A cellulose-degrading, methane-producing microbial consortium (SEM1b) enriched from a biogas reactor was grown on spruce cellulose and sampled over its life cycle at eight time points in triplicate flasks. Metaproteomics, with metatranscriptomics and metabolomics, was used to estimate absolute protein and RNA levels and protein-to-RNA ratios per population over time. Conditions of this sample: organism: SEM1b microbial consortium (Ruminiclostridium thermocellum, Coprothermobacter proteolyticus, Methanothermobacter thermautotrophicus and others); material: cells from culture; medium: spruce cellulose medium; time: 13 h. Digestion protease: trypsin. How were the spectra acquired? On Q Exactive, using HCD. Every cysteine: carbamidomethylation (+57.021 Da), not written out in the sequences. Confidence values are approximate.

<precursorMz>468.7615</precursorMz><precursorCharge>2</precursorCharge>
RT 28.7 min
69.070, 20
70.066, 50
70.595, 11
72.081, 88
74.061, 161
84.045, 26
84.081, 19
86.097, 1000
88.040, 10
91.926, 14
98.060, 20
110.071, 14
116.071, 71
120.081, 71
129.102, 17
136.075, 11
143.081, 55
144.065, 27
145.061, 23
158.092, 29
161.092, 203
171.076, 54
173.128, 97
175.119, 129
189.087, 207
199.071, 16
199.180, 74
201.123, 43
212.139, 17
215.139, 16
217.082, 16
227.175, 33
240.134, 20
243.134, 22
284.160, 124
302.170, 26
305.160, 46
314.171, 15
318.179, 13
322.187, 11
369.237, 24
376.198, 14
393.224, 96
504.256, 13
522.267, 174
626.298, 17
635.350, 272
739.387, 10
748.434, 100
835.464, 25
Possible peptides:
#1 TSILEAFR (confident, 99%)
Mods: none
Chemical formula: C42H69N11O13
Precursor mass error: +0.9 ppm
Protein match: Cell division protein FtsZ (ftsZ, L7VUA2)
Location: 177-184
Protein's organism: Thermoclostridium stercorarium
Order taken from the database: none
Peak identities:
175.119  y1
322.187  y2
393.224  y3
522.267  y4
635.350  y5
318.179  y5(2+)
748.434  y6
835.464  y7
189.087  b2
302.170  b3
158.092  y1-NH3
305.160  y2-NH3
376.198  y3-NH3
504.256  y4-H2O
171.076  b2-H2O
284.160  b3-H2O
74.061  a1
161.092  a2
173.128  int. SI-CO
199.180  int. IL-CO
201.123  int. SI
215.139  int. LE-CO
227.175  int. IL
243.134  int. LE
314.171  int. LEA
84.045  imm(E-H2O)
86.097  imm(L/I)
120.081  imm(F)